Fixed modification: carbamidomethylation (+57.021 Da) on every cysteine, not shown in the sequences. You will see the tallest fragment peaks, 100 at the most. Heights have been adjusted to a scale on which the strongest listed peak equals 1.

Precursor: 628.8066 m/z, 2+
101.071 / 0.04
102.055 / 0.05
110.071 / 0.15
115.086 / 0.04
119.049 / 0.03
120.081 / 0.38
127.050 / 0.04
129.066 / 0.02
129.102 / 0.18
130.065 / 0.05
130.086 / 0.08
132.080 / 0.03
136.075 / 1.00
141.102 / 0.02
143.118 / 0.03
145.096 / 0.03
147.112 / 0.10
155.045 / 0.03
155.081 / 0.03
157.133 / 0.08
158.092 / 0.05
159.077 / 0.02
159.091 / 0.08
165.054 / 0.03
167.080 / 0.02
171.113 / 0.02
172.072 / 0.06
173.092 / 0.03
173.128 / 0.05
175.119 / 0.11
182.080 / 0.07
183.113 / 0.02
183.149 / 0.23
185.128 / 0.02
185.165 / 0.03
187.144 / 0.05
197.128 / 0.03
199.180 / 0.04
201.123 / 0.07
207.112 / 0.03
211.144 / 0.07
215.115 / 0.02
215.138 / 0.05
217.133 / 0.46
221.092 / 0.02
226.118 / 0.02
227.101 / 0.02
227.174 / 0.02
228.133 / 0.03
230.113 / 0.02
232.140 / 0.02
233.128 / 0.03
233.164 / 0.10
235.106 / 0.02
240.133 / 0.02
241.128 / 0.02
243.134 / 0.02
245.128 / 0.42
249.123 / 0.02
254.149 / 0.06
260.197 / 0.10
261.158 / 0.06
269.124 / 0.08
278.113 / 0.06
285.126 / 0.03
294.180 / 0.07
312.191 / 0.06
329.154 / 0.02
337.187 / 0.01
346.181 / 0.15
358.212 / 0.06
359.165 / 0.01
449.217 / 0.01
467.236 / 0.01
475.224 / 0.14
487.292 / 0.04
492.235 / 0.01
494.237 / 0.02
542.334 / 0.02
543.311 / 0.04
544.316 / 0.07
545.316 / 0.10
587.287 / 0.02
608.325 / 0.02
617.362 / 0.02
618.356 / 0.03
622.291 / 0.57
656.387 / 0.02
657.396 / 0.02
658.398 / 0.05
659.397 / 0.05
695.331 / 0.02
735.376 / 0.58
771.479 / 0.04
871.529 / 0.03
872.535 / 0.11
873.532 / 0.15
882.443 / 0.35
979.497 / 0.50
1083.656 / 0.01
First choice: GGYPFIFENGR
Probability correct: 99%
Modified residues: none; Chemical formula: C59H81N15O16; Precursor mass error: +0.1 ppm; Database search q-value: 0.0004
Peak annotations: 175.119 y1, 232.140 y2, 346.181 y3, 475.224 y4, 622.291 y5, 735.376 y6, 882.443 y7, 979.497 y8, 278.113 b3, 158.092 y1-NH3, 215.115 y2-NH3, 329.154 y3-NH3, 172.072 int. NG, 217.133 int. PF-CO, 221.092 int. GY, 233.164 int. FI-CO, 245.128 int. PF, 261.158 int. FI, 358.212 int. PFI, 102.055 imm(E), 120.081 imm(F), 136.075 imm(Y)

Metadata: Enzyme used for proteolysis: trypsin. Data were collected on Q Exactive. Fragment m/z values are singly charged equivalents where a charge could be assigned, and as recorded otherwise.